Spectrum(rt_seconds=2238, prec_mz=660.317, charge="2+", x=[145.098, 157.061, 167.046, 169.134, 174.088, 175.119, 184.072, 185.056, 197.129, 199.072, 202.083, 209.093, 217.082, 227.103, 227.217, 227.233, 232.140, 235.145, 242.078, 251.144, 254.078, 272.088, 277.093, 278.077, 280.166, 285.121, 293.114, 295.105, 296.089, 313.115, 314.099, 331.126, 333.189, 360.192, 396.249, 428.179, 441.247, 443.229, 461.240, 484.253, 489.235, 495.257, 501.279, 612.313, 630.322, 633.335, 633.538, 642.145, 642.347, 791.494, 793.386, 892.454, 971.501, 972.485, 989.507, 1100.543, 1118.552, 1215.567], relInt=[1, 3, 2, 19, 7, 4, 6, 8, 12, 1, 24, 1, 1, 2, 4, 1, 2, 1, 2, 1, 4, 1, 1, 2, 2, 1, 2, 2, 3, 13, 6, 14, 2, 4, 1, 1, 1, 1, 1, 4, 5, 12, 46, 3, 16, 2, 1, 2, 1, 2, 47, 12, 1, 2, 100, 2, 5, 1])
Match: NSEPVYEPATGR, probability 99%
Chemical formula: C56H86N16O21
Theoretical neutral mass: 1318.6153 Da
Measured neutral mass: 1318.619 Da
Explained peaks: 989.507: y9 | 793.386: y7 | 501.279: y5 | 202.083: b2 | 169.134: internal PV-CO | 630.322: y6 | 331.126: b3 | 313.115: b3-H2O | 197.129: internal PV | 495.257: y9++ | 892.454: y8 | 185.056: b2-NH3 | 174.088: a2 | 184.072: b2-H2O | 314.099: b3-NH3 | 1118.552: y10 | 489.235: internal EPVY | 484.253: y5-NH3 | 175.119: y1 | 360.192: internal PVY | 612.313: y6-H2O | 972.485: y9-NH3 | 293.114: internal YE | 232.140: y2 | 227.103: internal EP | 333.189: y3 | 1100.543: y10-H2O | 199.072: internal SE-H2O | 217.082: internal SE | 971.501: y9-H2O | 209.093: internal EP-H2O | 428.179: b4

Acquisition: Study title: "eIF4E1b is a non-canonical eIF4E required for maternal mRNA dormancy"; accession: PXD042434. The sample under study is from Danio rerio. The study asks how the germline-specific cap-binding protein eIF4E1b stores and represses maternal mRNAs in zebrafish. Interaction partners were identified by anti-GFP immunoprecipitation with mass spectrometry from oocytes and embryos expressing GFP-tagged eIF4E1b or eIF4E1c, with wild-type lysates as bead controls. TMT proteomics of embryo stages and proteomics of mutant gonads were also performed. Protein digestion was performed with trypsin. Fragmentation was carried out by HCD.